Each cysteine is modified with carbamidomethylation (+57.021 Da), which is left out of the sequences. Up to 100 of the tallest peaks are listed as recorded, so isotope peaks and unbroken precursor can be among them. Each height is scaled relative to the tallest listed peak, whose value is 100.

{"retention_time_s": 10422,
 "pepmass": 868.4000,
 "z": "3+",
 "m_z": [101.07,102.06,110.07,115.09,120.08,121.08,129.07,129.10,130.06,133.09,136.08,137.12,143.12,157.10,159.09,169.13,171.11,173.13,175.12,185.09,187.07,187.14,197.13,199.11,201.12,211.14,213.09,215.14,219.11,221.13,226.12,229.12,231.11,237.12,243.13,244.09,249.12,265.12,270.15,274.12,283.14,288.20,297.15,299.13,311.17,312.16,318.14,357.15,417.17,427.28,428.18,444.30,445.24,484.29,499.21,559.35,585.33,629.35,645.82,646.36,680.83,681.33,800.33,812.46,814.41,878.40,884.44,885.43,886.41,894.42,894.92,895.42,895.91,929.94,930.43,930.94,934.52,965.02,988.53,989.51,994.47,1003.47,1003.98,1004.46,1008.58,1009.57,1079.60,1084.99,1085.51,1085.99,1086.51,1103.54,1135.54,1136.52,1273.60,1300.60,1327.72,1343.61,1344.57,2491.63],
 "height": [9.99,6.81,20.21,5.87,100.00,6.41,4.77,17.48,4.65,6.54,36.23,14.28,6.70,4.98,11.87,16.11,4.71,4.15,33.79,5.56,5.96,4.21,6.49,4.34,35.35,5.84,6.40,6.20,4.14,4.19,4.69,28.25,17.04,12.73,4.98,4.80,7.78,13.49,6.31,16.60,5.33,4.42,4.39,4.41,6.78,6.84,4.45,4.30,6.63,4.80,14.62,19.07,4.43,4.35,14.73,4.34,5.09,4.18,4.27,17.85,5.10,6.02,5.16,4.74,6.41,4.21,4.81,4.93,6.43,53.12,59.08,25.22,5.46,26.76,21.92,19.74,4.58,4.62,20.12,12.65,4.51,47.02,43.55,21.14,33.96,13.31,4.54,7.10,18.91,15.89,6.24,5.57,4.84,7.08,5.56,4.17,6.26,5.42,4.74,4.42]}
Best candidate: [Acetyl]-GSFTYFAPSNEAWDNLDSDIRR (0.99)
Chemical formula: C115H163N31O39 | Monoisotopic mass: 2602.1724 Da | Mass error: +2.2 ppm | Intensity explained: 55% | From protein: Periostin (POSTN, Q15063) | Taxon: Homo sapiens
Fragment ions:
- imm E, 102.06
- imm F, 120.08
- imm F M+1, 121.08
- imm Y, 136.08
- PS-CO internal, 157.10
- imm W, 159.09
- y1, 175.12
- PS internal, 185.09
- b2, 187.07
- LD-CO internal, 201.12
- FA internal, 219.11
- FT-CO internal, 221.13
- LD internal, 229.12
- FT-H2O internal, 231.11
- TY-CO internal, 237.12
- NE internal, 244.09
- FT internal, 249.12
- TY internal, 265.12
- PSN internal, 299.13
- b4-H2O, 417.17
- y3-NH3, 427.28
- PSNE internal, 428.18
- y3, 444.30
- PSNEA internal, 499.21
- y5, 646.36
- y11 2+, 680.83
- y11 2+ M+1, 681.33
- y15 2+, 894.42
- y15 2+ M+1, 894.92
- y16 2+, 929.94
- y17-H2O 2+, 994.47
- y17 2+, 1003.47
- y17 2+ M+1, 1003.98
- y18 2+, 1084.99
- y9, 1103.54

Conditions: The sample derives from Homo sapiens. The sample: material: breast tumour tissue (FFPE) spiked with super-SILAC mix. The peptides result from digestion with trypsin. Fragmentation mode: HCD.